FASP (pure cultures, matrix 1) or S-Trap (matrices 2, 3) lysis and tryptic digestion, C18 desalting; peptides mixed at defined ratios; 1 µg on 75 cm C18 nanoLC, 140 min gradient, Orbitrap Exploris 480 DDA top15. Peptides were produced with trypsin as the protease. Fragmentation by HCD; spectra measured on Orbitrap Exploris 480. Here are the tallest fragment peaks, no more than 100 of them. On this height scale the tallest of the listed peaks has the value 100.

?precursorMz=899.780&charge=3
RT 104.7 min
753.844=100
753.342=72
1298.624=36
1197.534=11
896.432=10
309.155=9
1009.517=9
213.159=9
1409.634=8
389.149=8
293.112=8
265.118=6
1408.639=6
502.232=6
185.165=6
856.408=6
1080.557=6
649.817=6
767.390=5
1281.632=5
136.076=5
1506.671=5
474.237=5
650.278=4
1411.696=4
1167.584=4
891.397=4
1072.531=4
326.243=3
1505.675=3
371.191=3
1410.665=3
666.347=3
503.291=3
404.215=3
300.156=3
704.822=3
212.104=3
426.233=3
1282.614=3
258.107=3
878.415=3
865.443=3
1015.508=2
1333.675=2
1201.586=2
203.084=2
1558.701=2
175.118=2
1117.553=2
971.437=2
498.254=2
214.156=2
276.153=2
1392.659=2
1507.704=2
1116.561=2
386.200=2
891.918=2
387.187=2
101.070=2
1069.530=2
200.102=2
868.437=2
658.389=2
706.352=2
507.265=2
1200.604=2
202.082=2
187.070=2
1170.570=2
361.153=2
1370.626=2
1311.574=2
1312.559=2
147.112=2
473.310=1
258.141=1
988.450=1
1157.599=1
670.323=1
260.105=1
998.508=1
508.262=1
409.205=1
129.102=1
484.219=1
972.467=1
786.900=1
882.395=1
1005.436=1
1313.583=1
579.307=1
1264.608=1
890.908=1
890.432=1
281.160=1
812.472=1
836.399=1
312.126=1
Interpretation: LVIFNANNETTAQNSAIETYVQEK
Probability correct: 99%
Modified residues: none | Formula: C117H185N31O42 | Calculated mass: 2696.3293 Da | Intensity explained: 19% | Cleavages seen: 16 of 23 | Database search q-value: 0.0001 | Observed mass: 2696.318 Da
Labelled peaks: 147.11 = y1 +K; 276.15 = y2 +E; 404.22 = y3 +Q; 666.35 = y5 +YV; 767.39 = y6 +T; 896.43 = y7 +E; 1009.52 = y8 +I; 1080.56 = y9 +A; 1167.58 = y10 +S; 1281.63 = y11 +N; 213.16 = b2 +LV; 326.24 = b3 +I; 473.31 = b4 +F; 658.39 = b6 +NA; 1015.51 = b9 +NNE; 1116.56 = b10 +T; 129.10 = y1-18; 258.14 = y2-18; 386.20 = y3-18; 387.19 = y3-17; 878.42 = y7-18; 1264.61 = y11-17; 1392.66 = y12-17; 185.17 = a2; 101.07 = imm(Q); 136.08 = imm(Y)
Likely interfering peptide: MAGELPEGFDAAISTYK, charge 2, m/z 900.43; its peaks: 203.08 = b2; 260.11 = b3; 389.15 = b4; 498.25 = y4; 502.23 = b5; 868.44 = y8; 1072.53 = y10; 1298.62 = y12; 1411.70 = y13